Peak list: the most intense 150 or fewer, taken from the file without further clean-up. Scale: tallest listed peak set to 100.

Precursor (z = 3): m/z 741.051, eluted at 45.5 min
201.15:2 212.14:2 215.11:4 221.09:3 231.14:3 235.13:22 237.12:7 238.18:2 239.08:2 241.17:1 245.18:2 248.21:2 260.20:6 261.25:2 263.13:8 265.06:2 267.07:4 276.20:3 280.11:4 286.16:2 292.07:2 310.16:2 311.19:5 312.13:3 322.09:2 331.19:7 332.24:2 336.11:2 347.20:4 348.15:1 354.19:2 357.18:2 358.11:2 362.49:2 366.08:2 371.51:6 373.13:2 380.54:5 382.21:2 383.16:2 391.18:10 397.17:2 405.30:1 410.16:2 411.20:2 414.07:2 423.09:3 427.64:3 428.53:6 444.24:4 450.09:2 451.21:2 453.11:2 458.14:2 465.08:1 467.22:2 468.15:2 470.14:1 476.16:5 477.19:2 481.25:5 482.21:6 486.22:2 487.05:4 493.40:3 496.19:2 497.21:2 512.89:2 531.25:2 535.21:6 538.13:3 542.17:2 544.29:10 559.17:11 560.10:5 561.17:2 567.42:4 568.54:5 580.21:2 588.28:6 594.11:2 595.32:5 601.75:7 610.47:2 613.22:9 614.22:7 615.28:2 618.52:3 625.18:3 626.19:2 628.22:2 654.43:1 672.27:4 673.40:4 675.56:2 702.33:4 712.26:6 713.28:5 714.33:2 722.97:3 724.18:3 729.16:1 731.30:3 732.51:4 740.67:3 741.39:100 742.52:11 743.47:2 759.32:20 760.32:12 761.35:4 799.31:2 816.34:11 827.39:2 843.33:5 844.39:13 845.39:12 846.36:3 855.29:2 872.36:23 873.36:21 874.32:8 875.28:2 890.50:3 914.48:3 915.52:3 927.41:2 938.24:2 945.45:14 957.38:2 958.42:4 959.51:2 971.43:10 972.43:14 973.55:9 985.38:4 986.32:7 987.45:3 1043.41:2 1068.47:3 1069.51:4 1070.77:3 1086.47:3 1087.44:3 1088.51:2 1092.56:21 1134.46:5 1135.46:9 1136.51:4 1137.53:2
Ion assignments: 260.20 -> y2+ +LK, 347.20 -> y3+ +S, 476.16 -> y4+ +E, 613.22 -> y5+ +H, 712.26 -> y6+ +V, 843.33 -> y7+ +M, 914.48 -> y8+ +A, 971.43 -> y9+ +G, 1134.46 -> y10+ +Y, 618.52 -> y11++ +T, 286.16 -> b2+ +RE, 444.24 -> b4+ +GT, 559.17 -> b5+ +D, 280.11 -> b5++, 672.27 -> b6+ +L, 759.32 -> b7+ +S, 872.36 -> b8+ +I, 985.38 -> b9+ +I, 493.40 -> b9++, 1086.47 -> b10+ +T, 544.29 -> b10++, 542.17 -> b5-NH3+, 972.43 -> b18-NH3++ or b18-H2O++, 477.19 -> y4+ 13C, 560.10 -> b5+ 13C, 760.32 -> b7+ 13C
Peptide matches:
1. REGTDLSIITYGAMVHESLK via the M+1 peak (prob. 0.90)
Modifications: none
Calculated mass: 2219.1256 Da
Matched intensity: 23%
Bond coverage: 16 of 19
Stretches of unproven order: R1-E2, G3-T4, L19-K20

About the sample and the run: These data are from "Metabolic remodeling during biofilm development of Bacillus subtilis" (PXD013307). The sample analysed here came from Bacillus subtilis subsp. subtilis NCIB 3610 = ATCC 6051 = DSM 10. The sample: strain: NCIB 3610; material: pellicle biofilm cells; time: 32 h. Proteins were proteolysed with trypsin. How were the ions fragmented? By HCD. MS2 resolution: low (0.5 m/z tolerance).